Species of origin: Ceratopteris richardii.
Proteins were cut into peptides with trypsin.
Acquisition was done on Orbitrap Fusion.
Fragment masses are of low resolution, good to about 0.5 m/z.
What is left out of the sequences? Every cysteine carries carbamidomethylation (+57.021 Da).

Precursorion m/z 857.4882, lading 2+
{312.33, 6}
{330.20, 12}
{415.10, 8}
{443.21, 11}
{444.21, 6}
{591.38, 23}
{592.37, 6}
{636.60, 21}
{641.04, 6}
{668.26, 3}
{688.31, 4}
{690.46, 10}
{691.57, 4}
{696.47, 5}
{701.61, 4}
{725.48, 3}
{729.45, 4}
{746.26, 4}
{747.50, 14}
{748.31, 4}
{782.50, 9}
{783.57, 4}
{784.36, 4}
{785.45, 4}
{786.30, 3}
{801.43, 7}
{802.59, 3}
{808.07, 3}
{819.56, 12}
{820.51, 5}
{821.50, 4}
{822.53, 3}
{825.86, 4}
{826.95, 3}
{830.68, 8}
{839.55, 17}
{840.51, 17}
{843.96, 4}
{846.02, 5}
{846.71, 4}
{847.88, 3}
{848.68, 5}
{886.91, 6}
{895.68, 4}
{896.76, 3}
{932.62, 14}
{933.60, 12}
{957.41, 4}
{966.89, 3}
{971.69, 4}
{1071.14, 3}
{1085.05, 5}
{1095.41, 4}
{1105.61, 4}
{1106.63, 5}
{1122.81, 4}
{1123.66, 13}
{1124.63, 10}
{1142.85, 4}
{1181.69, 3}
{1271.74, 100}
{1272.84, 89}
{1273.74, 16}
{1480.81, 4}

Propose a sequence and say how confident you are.
LSEIPEILEVPLFSK
ID confidence: 99%

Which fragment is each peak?
591.38 y5, 690.46 y6 +V, 819.56 y7 +E, 932.62 y8 +L, 1271.74 y11 +PEI, 636.60 y11^2, 330.20 b3 +LSE, 443.21 b4 +I, 782.50 b7 +PEI, 895.68 b8 +L, 1123.66 b10 +EV, 1480.81 b13 +PLF, 312.33 b3-H2O, 1105.61 b10-H2O, 848.68 precursor-H2O^2, 592.37 y5 13C, 691.57 y6 13C, 783.57 b7 13C, 820.51 y7 13C, 1124.63 b10 13C, 1272.84 y11 13C

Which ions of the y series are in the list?
y5, y6, y7, y8 and y11.

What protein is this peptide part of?
Adenylosuccinate lyase (KP509_35G009800, A0A8T2QD41), residues 130 to 144.

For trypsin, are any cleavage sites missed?
It has none.